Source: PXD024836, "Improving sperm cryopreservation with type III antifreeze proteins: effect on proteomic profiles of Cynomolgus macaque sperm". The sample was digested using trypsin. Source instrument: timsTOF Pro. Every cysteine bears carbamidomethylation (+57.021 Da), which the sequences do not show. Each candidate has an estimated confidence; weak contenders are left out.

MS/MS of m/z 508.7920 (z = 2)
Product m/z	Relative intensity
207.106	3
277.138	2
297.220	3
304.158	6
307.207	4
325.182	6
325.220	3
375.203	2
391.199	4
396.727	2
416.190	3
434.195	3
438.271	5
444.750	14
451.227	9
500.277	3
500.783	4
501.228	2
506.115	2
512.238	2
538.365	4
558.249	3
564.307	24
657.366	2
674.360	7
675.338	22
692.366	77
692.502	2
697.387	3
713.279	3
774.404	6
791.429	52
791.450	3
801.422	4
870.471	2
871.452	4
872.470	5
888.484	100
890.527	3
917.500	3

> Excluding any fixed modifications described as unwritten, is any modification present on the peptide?
No modifications to list.

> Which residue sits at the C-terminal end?
R (arginine).

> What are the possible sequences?
KPVQIFER
How sure: secure

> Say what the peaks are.
888.48 = y7, 692.37 = y5, 791.43 = y6, 564.31 = y4, 675.34 = y5-NH3, 444.75 = y7^2, 451.23 = y3, 674.36 = y5-H2O, 304.16 = y2, 325.18 = int(PVQ), 774.40 = y6-NH3, 307.21 = b3-H2O, 871.45 = y7-NH3, 325.22 = b3, 500.28 = precursor-NH3^2, 434.20 = y3-NH3, 870.47 = y7-H2O

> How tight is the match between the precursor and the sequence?
Calculated m/z 508.7980 implies an error of -11.8 ppm.